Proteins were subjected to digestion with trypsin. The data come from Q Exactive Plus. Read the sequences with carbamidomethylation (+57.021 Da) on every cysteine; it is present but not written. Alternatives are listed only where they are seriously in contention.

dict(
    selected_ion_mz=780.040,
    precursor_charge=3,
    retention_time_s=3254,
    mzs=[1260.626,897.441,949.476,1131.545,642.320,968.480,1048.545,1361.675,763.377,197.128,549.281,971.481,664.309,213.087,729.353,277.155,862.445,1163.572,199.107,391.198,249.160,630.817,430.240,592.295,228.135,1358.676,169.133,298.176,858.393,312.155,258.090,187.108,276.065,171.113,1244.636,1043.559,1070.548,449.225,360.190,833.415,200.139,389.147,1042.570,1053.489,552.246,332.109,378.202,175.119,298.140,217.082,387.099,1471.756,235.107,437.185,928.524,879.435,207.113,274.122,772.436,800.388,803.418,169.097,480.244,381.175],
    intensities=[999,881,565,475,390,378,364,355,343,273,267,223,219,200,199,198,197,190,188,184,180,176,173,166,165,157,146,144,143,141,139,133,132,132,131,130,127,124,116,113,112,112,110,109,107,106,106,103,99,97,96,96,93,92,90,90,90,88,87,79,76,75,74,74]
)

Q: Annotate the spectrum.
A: {"y6": 592.295, "y7 +H": 729.353, "y8 +A": 800.388, "y9 +P": 897.441, "y9^2+": 449.225, "y10 +A": 968.480, "y11 +Y": 1131.545, "y12 +I": 1244.636, "y13 +N": 1358.676, "y14 +L": 1471.756, "b2 +VS": 187.108, "y9-H2O": 879.435, "b2-H2O": 169.097, "b3-H2O": 298.140, "int(SED)": 332.109, "int(DCL)": 389.147, "int(YLN)": 391.198, "int(CLY)": 437.185}

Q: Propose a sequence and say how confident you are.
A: VSEDCLYLNIYAPAHAETGSK
Est. probability: 0.99
Also possible: none
Probably co-isolated: VPTPDVSVVDLTCR (2+), giving y1 175.119, b2 197.128, b3 298.176, y4 549.281, y5 664.309, y6 763.377, y7 862.445, y8 949.476, y9 1048.545, y10 1163.572, y11 1260.626, y12 1361.675